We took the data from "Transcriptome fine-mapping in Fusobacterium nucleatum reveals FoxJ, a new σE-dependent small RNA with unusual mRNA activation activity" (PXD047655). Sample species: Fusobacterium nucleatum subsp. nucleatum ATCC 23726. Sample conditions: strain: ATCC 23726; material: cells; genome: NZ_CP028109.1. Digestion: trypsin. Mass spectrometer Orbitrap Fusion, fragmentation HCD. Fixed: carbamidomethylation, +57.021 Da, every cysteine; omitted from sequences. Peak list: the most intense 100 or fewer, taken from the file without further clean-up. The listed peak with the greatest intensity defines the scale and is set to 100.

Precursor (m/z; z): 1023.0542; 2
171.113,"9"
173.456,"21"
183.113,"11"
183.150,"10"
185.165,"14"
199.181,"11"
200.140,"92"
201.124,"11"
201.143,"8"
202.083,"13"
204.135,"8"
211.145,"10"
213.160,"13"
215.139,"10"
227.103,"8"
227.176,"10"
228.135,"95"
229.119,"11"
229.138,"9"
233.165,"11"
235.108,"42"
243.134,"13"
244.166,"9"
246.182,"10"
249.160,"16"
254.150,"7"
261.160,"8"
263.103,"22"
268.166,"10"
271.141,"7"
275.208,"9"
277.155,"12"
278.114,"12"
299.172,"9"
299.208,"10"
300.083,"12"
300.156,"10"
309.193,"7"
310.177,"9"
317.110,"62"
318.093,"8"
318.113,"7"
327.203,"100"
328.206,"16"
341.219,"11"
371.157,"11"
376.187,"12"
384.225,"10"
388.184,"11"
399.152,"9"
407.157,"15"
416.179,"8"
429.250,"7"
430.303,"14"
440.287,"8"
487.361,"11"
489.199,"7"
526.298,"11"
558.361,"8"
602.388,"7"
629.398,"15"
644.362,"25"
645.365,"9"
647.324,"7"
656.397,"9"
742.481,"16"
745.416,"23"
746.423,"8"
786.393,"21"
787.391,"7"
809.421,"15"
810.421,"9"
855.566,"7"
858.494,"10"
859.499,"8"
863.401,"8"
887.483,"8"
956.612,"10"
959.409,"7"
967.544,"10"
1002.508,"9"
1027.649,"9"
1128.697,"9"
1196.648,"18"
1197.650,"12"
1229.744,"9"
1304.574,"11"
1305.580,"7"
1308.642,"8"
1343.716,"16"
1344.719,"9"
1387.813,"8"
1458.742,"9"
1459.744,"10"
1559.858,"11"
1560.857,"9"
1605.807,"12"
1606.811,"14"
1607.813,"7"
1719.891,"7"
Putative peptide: NLVIFDFGTATTYDVLKK
Estimated probability: 99%
Close rivals: n/a
PTMs: none | Chemical formula: C96H149N21O28 | Share of listed intensity explained: 36% | From protein: Type III pantothenate kinase (coaX, Q8RFE4) | Position in protein: 127-144 | Species: Fusobacterium nucleatum | Precursor neutral mass: 2044.094 Da
What each peak is: 200.14 (a_2+), 201.14 (a_2+ 13C), 228.14 (b_2+), 229.14 (b_2+ 13C), 275.21 (y_2+), 299.21 (a_3+), 309.19 (b_3-H2O+), 310.18 (b_3-NH3+), 327.20 (b_3+), 328.21 (b_3+ 13C), 376.19 (int(IFD)), 440.29 (b_4+), 487.36 (y_4+), 602.39 (y_5+), 967.54 (y_8+), 1196.65 (y_11+), 1197.65 (y_11+ 13C), 1343.72 (y_12+), 1344.72 (y_12+ 13C), 1458.74 (y_13+), 1459.74 (y_13+ 13C), 1605.81 (y_14+), 1606.81 (y_14+ 13C), 1607.81 (y_14+ 13C2)
Probably mixed in: SNDVAGDGTTTATILAQAIVK/2 at m/z 1023.54, with 202.08 (b_2+), 246.18 (y_2+), 317.11 (b_3+), 416.18 (b_4+), 430.30 (y_4+), 558.36 (y_5+), 629.40 (y_6+), 742.48 (y_7+), 855.57 (y_8+), 956.61 (y_9+), 1027.65 (y_10+), 1128.70 (y_11+), 1229.74 (y_12+), 1387.81 (y_14+), 1559.86 (y_16+)